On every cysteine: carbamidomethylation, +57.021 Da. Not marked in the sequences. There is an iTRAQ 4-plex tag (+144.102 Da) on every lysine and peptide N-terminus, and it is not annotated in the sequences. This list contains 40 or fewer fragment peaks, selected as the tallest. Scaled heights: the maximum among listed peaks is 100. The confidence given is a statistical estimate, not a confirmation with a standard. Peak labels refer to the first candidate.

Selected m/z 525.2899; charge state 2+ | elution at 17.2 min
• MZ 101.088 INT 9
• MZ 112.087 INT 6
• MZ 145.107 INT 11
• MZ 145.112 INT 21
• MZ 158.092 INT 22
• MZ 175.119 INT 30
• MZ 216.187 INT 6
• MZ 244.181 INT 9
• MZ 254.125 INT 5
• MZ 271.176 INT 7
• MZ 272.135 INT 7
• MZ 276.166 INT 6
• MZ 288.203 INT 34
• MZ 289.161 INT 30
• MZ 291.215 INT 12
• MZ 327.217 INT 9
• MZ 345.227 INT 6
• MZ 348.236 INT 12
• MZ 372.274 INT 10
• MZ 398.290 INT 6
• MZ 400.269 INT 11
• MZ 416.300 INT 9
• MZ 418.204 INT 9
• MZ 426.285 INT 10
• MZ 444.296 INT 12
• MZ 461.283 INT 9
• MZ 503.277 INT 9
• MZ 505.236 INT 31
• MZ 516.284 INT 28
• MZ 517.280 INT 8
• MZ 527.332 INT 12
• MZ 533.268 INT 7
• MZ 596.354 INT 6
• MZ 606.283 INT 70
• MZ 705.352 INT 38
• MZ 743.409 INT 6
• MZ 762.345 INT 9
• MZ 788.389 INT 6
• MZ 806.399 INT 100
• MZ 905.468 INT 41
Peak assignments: 175.12 [y1], 289.16 [y3], 418.20 [y4], 505.24 [y5], 606.28 [y6], 705.35 [y7], 806.40 [y8], 244.18 [b1], 345.23 [b2], 444.30 [b3], 158.09 [y1-NH3], 272.14 [y3-NH3], 788.39 [y8-H2O], 327.22 [b2-H2O], 426.29 [b3-H2O], 527.33 [b4-H2O], 743.41 [b6-H2O], 416.30 [a3], 516.28 [prec-H2O(2+)], 112.09 [imm R-NH3], 145.11 [cleaved tag]
Shortlist:
1) VTVTSEGGR [0.99]
PTMs: only the fixed ones
Molecular formula: C40[13C]3H76N13[15N]O16
Calculated monoisotopic mass: 1048.5635 Da
Precursor error: +1.7 ppm
Intensity explained: 67%
Bonds covered: 7 of 8
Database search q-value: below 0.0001
Taxon: Homo sapiens
Order not fixed by the main ion series: none

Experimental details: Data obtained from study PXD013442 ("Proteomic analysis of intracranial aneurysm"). The analysed material came from Homo sapiens. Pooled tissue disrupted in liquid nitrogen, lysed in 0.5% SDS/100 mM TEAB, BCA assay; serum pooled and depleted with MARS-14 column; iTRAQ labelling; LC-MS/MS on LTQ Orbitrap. Sample details: material: brain vessel tissue; groups in itraq mix: control and three intracranial aneurysm subgroups (pooled). Proteins were proteolysed with trypsin. Acquisition details: instrument LTQ Orbitrap, fragmentation HCD.